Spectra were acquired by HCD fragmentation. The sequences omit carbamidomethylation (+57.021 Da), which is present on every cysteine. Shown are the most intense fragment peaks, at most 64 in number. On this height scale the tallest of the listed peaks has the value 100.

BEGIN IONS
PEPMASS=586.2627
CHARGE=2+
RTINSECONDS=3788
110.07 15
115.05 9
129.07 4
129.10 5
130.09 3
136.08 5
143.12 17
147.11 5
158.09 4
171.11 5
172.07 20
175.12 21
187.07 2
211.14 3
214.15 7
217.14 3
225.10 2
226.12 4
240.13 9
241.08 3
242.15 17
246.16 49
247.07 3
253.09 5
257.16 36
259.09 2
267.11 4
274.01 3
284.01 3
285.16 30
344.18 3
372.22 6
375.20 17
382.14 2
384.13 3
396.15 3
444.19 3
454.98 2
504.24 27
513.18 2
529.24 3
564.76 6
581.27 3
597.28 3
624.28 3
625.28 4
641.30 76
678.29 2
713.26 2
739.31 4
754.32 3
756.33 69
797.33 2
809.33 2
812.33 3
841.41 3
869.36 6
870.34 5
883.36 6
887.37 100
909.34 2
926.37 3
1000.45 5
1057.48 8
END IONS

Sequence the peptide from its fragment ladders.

Precursor m/z 586.2627 at 2+ works out to 1170.511 Da neutral mass.

The y series goes from the C-terminus, and its starting value is water plus a proton (19.018):
y1 175.12: +156.10 = R
y2 246.16: +71.04 = A
y3 375.20: +129.04 = E
y4 504.24: +129.04 = E
y5 641.30: +137.06 = H
y6 756.33: +115.03 = D
y7 887.37: +131.04 = M
y8 1000.45: +113.08 = L/I
y9 1057.48: +57.03 = G
How far from the last y ion to MH+? 114.04 = a gap consistent with N, or G + G

Take a proton (1.007) as the start and read the b series from the N-terminus:
b(n) 115.05: +114.04 = a gap consistent with N, or G + G
b(n) 172.07: +57.02 = G
b(n) 285.16: +113.09 = L/I
b(n) 926.37: +641.21 = a gap that this step does not resolve
The whole peptide (MH+ - H2O) lies 227.14 above the last b ion, matching a gap that may be A + R, or L/I + N, or Q + V (this step gives no order)

Together the steps give {114.04}GLMDHEEAR, with each open stretch written as its mass. Leu and Ile weigh the same, so both are written L.

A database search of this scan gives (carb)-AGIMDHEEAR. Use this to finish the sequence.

(carb)-A weighs 114.043, for the gap of 114.04.
Total: 1170.509 Da calculated, 1170.511 Da from the precursor.

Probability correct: 0.99
Ion assignments: 175.12: y1 +R; 246.16: y2 +A; 375.20: y3 +E; 504.24: y4 +E; 641.30: y5 +H; 756.33: y6 +D; 887.37: y7 +M; 444.19: y7++; 1000.45: y8 +I; 1057.48: y9 +G; 529.24: y9++; 115.05: b1 +(carb)-A; 172.07: b2 +G; 285.16: b3 +I; 926.37: b8; 158.09: y1-NH3; 624.28: y5-NH3; 739.31: y6-NH3; 869.36: y7-H2O; 870.34: y7-NH3; 257.16: a3; 143.12: internal-GI-CO; 171.11: internal-GI; 225.10: internal-DH-CO; 241.08: internal-EE-H2O; 247.07: internal-MD; 253.09: internal-DH; 259.09: internal-EE; 267.11: internal-HE; 382.14: internal-DHE; 384.13: internal-MDH; 396.15: internal-HEE; 513.18: internal-MDHE; 110.07: immonium H